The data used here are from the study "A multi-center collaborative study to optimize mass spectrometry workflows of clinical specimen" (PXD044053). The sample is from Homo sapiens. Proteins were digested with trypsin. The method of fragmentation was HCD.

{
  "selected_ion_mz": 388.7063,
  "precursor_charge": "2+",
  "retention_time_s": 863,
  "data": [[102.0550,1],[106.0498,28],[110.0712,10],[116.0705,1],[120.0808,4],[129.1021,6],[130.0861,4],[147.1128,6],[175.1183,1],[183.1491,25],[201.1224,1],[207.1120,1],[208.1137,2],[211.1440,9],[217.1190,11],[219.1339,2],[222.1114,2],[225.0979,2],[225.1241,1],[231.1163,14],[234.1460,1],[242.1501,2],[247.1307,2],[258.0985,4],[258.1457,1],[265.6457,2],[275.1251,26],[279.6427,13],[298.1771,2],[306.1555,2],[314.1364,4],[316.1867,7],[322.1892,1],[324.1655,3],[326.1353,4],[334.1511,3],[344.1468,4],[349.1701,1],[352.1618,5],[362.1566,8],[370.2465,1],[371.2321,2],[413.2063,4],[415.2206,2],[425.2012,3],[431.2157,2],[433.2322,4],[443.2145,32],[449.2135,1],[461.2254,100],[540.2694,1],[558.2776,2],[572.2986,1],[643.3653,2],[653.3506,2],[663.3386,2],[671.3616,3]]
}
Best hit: HHSVPIS - 0.95
Theoretical neutral mass: 775.3977 Da
Precursor error: +0.5 ppm
Share of listed intensity explained: 78%
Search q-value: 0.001
Taxon: Homo sapiens
Specificity: one end was not made by the enzyme
Fragment annotation:
| m/z | ion |
|---|---|
| 461.2254 | b4 |
| 443.2145 | b4-H2O |
| 106.0498 | y1 |
| 275.1251 | b2 |
| 183.1491 | internal PI-CO |
| 231.1163 | b4^2 |
| 279.6427 | b5^2 |
| 110.0712 | immonium H |
| 211.1440 | internal PI |
| 362.1566 | b3 |
| 316.1867 | y3 |
| 344.1468 | b3-H2O |
| 433.2322 | a4 |
| 671.3616 | b6 |
| 324.1655 | internal HSV |
| 558.2776 | b5 |
| 306.1555 | internal HSV-H2O |
| 222.1114 | b4-H2O^2 |
| 219.1339 | y2 |
| 298.1771 | y3-H2O |
| 247.1307 | a2 |
| 653.3506 | b6-H2O |
| 643.3653 | a6 |
| 225.0979 | internal HS |
| 201.1224 | y2-H2O |
| 540.2694 | b5-H2O |